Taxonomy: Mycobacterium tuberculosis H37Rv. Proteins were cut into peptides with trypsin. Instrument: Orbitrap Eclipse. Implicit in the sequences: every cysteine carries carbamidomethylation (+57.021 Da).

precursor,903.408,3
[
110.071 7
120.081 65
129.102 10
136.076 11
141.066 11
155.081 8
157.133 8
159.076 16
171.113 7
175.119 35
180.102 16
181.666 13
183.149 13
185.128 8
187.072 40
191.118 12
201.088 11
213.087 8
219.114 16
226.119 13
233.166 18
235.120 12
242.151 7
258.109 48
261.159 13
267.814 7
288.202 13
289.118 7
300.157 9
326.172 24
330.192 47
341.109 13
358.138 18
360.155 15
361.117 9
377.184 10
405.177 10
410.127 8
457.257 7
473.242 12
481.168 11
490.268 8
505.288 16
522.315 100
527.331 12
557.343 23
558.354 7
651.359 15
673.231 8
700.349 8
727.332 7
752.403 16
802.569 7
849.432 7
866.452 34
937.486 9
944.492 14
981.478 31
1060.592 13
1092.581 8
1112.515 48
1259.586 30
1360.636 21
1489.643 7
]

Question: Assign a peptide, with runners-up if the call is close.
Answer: GEAFLLQGGDCAETFMDNTEPHIR (confidence 99%)

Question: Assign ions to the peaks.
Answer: immonium H at 110.071; immonium F at 120.081; a2 at 159.076; y1 at 175.119; b2 at 187.072; int AF-CO at 191.118; int EA at 201.088; int AF at 219.114; int FL-CO at 233.166; int PH at 235.120; int LQ at 242.151; b3 at 258.109; int FL at 261.159; y2 at 288.202; int QGGD at 358.138; int CAE at 361.117; a4 at 377.184; b4 at 405.177; y4-NH3 at 505.288; y4 at 522.315; y5 at 651.359; y6 at 752.403; y7 at 866.452; y8 at 981.478; y9 at 1112.515; y10 at 1259.586; y11 at 1360.636

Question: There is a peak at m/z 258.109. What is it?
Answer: The peak at m/z 258.109 belongs to b3, i.e. the first 3 residues (GEA), charge 1+.

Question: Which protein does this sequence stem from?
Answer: Phospho-2-dehydro-3-deoxyheptonate aldolase AroG (aroG, O53512), residues 77 to 100.

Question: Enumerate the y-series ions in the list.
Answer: y1, y2, y4, y5, y6, y7, y8, y9, y10 and y11.